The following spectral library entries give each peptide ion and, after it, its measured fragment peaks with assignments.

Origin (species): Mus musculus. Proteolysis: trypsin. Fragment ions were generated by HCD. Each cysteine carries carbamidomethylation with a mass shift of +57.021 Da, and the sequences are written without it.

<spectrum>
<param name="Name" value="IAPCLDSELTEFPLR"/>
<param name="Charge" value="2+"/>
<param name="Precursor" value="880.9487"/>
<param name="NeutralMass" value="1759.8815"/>
<peak_mz>115.09 129.10 133.04 136.08 157.13 159.09 173.13 175.12 178.05 183.15 185.13 201.12 210.03 230.10 246.13 249.16 258.09 263.14 277.15 280.17 305.56 368.23 371.17 385.26 400.26 486.20 532.32 661.37 714.87 762.41 779.88 788.89 830.49 875.50 900.47 1004.54 1091.57 1206.60 1319.69 1479.71</peak_mz>
<int>18 14 9 20 8 7 8 20 27 11 9 14 8 41 16 17 100 57 9 17 9 8 34 32 8 34 33 12 10 26 9 70 13 23 9 22 42 75 49 15</int>
<ann>"" "" "imm. C(cam)" "" "a2" "" "" "y1" "" "" "b2" "" "" "int(PC-CO)" "" "" "int(PC)" "" "" "" "" "y3-NH3" "int(PCL)" "y3" "" "int(PCLD)" "y4" "y5" "" "y6" "y13-H2O++" "y13++" "" "y7" "" "y8" "y9" "y10" "y11" "y12"</ann>
</spectrum>
P(correct): 0.99

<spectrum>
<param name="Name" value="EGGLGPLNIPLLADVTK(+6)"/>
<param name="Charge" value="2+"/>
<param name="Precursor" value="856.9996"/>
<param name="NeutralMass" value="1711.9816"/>
<peak_mz>120.08 135.12 153.13 155.08 169.06 183.15 198.09 211.14 228.13 244.09 254.18 268.16 305.57 311.17 325.19 329.18 339.17 353.25 368.19 382.21 386.20 396.19 410.28 438.27 450.27 467.30 468.27 478.27 495.29 510.29 539.31 609.36 652.40 833.45 834.45 862.53 975.62 1089.66 1299.79 1356.82</peak_mz>
<int>9 8 6 9 7 15 11 12 6 21 11 7 7 12 21 10 6 7 6 10 7 20 7 8 6 7 11 8 10 14 15 7 11 7 6 100 15 18 13 9</int>
<ann>"" "y1-H2O" "y1" "int(GP)" "b2-H2O" "int(PL-CO)" "" "int(PL)" "int(LN)" "b3" "y2" "int(LGP)" "" "" "int(PLN)" "" "b4-H2O" "y3" "" "int(GPLN)" "" "b5-H2O" "" "int(PLNI)" "y4-H2O" "" "y4" "" "" "int(PLLAD)" "y5" "int(PLLADV)" "y6" "b9-H2O" "" "y8" "y9" "y10" "y12" "y13"</ann>
</spectrum>
P(correct): 0.99